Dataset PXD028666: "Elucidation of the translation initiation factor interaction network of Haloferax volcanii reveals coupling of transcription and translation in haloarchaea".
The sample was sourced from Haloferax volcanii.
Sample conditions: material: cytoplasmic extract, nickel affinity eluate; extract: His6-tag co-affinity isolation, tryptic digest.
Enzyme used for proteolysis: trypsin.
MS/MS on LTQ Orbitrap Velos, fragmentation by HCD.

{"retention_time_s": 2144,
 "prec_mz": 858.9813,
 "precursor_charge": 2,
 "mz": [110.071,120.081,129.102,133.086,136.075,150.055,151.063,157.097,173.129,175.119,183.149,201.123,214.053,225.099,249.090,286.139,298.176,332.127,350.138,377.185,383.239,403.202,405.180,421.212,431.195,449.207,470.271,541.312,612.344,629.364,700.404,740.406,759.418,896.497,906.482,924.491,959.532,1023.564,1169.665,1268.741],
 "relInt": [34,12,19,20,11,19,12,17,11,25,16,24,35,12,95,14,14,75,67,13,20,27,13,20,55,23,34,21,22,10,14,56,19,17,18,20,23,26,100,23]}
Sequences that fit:
* TM[+15.9949]TVVPLSLFAASHVK | 90%
Elemental formula: C78H129N19O22S | Matched intensity: 73% | Cleavages seen: 10 of 15 | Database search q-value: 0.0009 | Order not fixed by the main ion series: T1-M2, P6-L7, S8-L9, H14-K16
Annotated peaks: y3 at 383.239, y4 at 470.271, y5 at 541.312, y6 at 612.344, y7 at 759.418, y9 at 959.532, y11 at 1169.665, y12 at 1268.741, b2 at 249.090, b3 at 350.138, b4 at 449.207, y1-H2O at 129.102, b3-CH4SO at 286.139, b3-H2O at 332.127, b4-H2O at 431.195, b7-H2O at 740.406, a4 at 421.212, internal TV-CO at 173.129, internal TV at 201.123, internal SH at 225.099, internal PLS at 298.176, internal PLSLFA at 629.364, Imm-H at 110.071, Imm-F at 120.081